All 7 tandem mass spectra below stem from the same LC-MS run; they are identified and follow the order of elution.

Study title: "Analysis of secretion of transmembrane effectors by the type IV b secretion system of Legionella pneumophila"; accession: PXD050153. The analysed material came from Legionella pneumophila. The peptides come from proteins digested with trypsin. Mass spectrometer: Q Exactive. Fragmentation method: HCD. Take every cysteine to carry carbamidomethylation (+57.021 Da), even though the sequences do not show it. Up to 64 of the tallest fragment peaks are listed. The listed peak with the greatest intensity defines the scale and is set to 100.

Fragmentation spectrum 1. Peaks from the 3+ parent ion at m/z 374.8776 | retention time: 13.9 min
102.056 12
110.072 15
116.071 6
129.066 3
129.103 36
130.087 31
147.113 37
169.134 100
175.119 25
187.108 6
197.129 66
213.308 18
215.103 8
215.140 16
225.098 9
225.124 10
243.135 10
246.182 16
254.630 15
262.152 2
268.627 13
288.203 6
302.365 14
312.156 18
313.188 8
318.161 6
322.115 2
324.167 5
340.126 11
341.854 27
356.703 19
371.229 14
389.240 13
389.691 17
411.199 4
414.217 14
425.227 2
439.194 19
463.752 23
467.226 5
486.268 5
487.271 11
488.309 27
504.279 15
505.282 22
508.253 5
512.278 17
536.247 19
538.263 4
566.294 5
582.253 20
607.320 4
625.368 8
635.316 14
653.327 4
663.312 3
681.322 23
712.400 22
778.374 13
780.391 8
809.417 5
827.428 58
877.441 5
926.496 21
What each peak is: y1 +K 147.113 | y2 +V 246.182 | y3 +E(me) 389.240 | y4 +V 488.309 | y5 +H 625.368 | y5^2 313.188 | y6 +S 712.400 | y6^2 356.703 | y7 +D 827.428 | y7^2 414.217 | y8 +V 926.496 | y8^2 463.752 | y9^2 +P 512.278 | y9^3 341.854 | b2 +VP 197.129 | b6 635.316 | b6^2 318.161 | b8 +VE(me) 877.441 | y1-18 129.103 | y1-17 130.087 | y3-18 371.229 | y7-18 809.417 | a2 169.134 | a6 607.320 | int. VD-28 187.108 | int. VD 215.103 | int. VE(me)-28 215.140 | int. SH 225.098 | int. VE(me)-18 225.124 | int. VE(me) 243.135 | int. PVD 312.156 | int. DSH-18 322.115 | int. SHV 324.167 | int. DSH 340.126 | int. VDSH 439.194 | int. SHVE(me) 467.226 | int. PVDSH 536.247 | H immonium 110.072
Possible sequences:
* VPVDSHVE(me)VK - 0.90
Modifications: methylation on E8 | Intensity explained: 73% | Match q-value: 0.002 | Neutral mass: 1121.611 Da

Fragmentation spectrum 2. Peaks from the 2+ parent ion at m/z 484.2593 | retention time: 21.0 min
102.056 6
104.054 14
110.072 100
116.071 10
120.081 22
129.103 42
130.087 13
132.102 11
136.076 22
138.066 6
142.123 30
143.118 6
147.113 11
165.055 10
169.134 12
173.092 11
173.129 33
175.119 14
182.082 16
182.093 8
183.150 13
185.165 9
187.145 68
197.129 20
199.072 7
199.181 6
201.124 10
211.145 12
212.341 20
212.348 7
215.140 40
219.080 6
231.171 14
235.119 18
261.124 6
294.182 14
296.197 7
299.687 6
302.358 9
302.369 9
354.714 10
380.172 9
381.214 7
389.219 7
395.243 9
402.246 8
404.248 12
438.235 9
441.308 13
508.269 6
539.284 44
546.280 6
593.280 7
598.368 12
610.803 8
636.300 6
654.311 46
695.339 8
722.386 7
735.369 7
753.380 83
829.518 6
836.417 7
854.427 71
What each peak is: y1 +K 147.113 | y2 +F 294.182 | y3 +S 381.214 | y4 +G 438.235 | y5 +T 539.284 | y6 +D 654.311 | y7 +V 753.380 | y8 +T 854.427 | b2 +IT 215.140 | y1-18 129.103 | y1-17 130.087 | y6-18 636.300 | y7-18 735.369 | y8-18 836.417 | b2-18 197.129 | b3-18 296.197 | a2 187.145 | int. TV-28 173.129 | int. TV 201.124 | F immonium 120.081
Possible sequences:
* ITVDTGSFK - 0.99
Modifications: none | Intensity explained: 51% | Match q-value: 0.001 | Neutral mass: 966.504 Da

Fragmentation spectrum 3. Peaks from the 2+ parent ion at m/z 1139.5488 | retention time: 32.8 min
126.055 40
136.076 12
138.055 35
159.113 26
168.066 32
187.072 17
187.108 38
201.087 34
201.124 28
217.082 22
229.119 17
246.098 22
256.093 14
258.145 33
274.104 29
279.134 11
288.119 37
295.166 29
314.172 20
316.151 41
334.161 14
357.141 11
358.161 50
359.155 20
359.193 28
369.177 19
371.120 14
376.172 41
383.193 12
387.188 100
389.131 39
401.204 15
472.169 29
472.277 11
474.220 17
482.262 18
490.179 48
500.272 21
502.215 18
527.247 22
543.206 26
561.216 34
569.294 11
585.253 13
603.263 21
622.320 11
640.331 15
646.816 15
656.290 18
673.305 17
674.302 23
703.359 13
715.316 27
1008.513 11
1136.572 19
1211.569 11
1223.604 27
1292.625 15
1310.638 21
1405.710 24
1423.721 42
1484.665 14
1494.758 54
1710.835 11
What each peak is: y2 +IY 295.166 | b2 +SV 187.108 | b3 +A 258.145 | b4 +E 387.188 | b5 +I 500.272 | b10 1008.513 | b11 +Q 1136.572 | b12 +S 1223.604 | b13 +S 1310.638 | b14 +L 1423.721 | b15 +A 1494.758 | b17 +TD 1710.835 | b4-18 369.177 | b5-18 482.262 | b6-18 569.294 | b7-18 640.331 | b13-18 1292.625 | b13-18^2 646.816 | b14-18 1405.710 | b14-18^2 703.359 | a2 159.113 | a4 359.193 | a5 472.277 | int. DAS-18 256.093 | int. DAS 274.104 | int. ATD 288.119 | int. AEI 314.172 | int. SDI 316.151 | int. ATDA 359.155 | int. DASD 389.131 | int. AEIS 401.204 | Y immonium 136.076
Possible sequences:
* SVAEISAVNHQSSLATDASDIY - 0.99
Modifications: none | Intensity explained: 52% | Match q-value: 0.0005 | Neutral mass: 2277.083 Da

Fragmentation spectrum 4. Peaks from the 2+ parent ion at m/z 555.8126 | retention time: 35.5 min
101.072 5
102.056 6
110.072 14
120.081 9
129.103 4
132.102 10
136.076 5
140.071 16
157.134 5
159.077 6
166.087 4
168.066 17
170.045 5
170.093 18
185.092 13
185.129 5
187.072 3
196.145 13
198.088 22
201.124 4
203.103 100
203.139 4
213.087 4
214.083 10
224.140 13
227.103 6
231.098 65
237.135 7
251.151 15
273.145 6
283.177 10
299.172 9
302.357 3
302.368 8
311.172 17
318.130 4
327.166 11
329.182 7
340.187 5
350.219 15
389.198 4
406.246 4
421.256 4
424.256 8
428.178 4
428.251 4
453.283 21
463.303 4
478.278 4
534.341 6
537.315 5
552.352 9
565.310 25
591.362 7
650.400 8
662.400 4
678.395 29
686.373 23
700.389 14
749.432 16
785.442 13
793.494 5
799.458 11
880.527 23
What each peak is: y1 +L 132.102 | y2 +A 203.139 | y4 +HL 453.283 | y5 +V 552.352 | y8 +GAI 793.494 | y9 +S 880.527 | b2 +TE 231.098 | b3 +S 318.130 | y2-18 185.129 | b2-18 213.087 | b5-18 428.178 | b8-18^2 389.198 | a2 203.103 | int. SGAI 329.182 | int. IVH 350.219 | int. AIVH 421.256 | int. IVHL 463.303 | E immonium 102.056 | H immonium 110.072
Possible sequences:
* TESGAIVHLAL - 0.99
Modifications: none | Intensity explained: 41% | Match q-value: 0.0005 | Neutral mass: 1109.611 Da

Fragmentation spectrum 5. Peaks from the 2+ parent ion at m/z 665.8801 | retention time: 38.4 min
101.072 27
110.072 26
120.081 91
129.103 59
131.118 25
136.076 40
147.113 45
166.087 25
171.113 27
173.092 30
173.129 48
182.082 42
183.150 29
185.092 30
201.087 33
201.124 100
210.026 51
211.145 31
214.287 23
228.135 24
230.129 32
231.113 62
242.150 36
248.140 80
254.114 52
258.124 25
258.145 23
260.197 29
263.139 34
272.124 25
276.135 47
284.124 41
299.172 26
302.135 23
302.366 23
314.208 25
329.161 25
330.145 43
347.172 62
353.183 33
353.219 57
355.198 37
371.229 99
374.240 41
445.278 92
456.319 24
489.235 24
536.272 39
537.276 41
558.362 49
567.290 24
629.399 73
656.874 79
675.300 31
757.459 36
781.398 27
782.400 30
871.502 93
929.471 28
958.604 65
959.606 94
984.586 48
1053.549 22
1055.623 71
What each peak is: y1 +K 147.113 | y2 +L 260.197 | y3 +N 374.240 | y4 +A 445.278 | y5 +I 558.362 | y6 +A 629.399 | y7 +Q 757.459 | y8 +N 871.502 | y9 +L 984.586 | y10 +A 1055.623 | b2 +QF 276.135 | b3 +A 347.172 | y1-18 129.103 | b2-18 258.124 | b3-18 329.161 | b3-17 330.145 | b10-18 1053.549 | a1 101.072 | a2 248.140 | p-18^2 656.874 | int. ALN 299.172 | F immonium 120.081
Possible sequences:
* QFALNQAIANLK - 0.99
Modifications: none | Intensity explained: 42% | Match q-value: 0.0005 | Neutral mass: 1329.746 Da

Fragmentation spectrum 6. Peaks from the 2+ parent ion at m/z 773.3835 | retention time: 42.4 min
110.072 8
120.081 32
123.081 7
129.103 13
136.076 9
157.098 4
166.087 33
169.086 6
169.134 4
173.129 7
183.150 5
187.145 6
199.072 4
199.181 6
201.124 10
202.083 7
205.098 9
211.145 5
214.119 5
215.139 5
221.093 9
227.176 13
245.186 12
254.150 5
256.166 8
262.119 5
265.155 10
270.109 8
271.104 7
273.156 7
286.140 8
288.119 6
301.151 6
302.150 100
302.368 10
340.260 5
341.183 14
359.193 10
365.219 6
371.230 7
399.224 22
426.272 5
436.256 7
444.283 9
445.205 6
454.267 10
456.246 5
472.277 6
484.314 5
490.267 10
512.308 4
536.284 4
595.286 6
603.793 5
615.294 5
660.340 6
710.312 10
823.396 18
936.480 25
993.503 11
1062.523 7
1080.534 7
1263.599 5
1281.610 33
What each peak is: y1 +F 166.087 | y2 +V 265.155 | b3 +DTA 288.119 | b6 +IGH 595.286 | b7 +D 710.312 | b8 +L 823.396 | b9 +L 936.480 | b10 +G 993.503 | b11 +S 1080.534 | b14 +SGG 1281.610 | b2-18 199.072 | b3-18 270.109 | b11-18 1062.523 | b13-18^2 603.793 | b14-18 1263.599 | int. SGG 202.083 | int. GGV 214.119 | int. SGGV 301.151 | int. LLGS 371.230 | int. DLLG 399.224 | H immonium 110.072 | F immonium 120.081
Possible sequences:
* DTAIGHDLLGSSGGVF - 0.99
Modifications: none | Intensity explained: 41% | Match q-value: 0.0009 | Neutral mass: 1544.752 Da

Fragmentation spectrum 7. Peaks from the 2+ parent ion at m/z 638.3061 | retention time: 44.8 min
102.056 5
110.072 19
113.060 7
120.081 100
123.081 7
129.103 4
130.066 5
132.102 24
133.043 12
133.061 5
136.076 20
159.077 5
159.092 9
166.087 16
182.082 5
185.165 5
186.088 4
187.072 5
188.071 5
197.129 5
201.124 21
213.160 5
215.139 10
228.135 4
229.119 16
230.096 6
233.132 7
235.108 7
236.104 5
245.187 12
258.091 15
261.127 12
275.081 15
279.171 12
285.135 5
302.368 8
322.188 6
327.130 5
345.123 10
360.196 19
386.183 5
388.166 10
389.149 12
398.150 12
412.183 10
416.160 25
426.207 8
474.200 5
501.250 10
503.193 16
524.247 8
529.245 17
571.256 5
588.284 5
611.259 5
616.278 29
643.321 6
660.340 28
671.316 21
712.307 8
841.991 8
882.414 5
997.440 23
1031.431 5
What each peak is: y1 +L 132.102 | y2 +F 279.171 | b5 524.247 | b6 +F 671.316 | b8 +PN 882.414 | b9 +D 997.440 | a6 643.321 | int. PND 327.130 | int. THF 386.183 | int. FPND 474.200 | H immonium 110.072 | F immonium 120.081
Possible sequences:
* DGLTHFPNDFL - 0.98
Modifications: none | Intensity explained: 31% | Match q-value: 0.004 | Neutral mass: 1274.598 Da